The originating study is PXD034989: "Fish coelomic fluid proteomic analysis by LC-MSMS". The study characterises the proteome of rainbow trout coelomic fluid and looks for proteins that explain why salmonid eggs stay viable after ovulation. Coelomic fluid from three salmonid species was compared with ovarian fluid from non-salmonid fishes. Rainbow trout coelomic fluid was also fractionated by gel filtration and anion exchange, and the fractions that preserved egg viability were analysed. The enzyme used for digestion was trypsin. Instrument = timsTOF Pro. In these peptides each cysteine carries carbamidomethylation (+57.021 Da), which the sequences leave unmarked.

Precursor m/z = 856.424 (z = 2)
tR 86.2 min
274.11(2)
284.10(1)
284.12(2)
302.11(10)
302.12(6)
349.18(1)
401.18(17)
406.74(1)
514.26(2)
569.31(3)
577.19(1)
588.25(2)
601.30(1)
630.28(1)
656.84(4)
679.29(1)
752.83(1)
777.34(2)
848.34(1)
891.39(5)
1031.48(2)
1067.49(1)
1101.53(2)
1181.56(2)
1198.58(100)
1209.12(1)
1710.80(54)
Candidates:
* DWVIPPINFPENDR (very high)
PTMs: none | Calculated monoisotopic mass: 1710.8366 Da | Explained intensity: 65% | Bond coverage: 7 of 13
Peak identities:
* 274.11 = a2+
* 284.10 = b2-H2O+
* 302.11 = b2+
* 401.18 = b3+
* 514.26 = b4+
* 569.31 = int(PPINF)
* 630.28 = y5+
* 777.34 = y6+
* 891.39 = y7+
* 1101.53 = y9+
* 1181.56 = y10-NH3+
* 1198.58 = y10+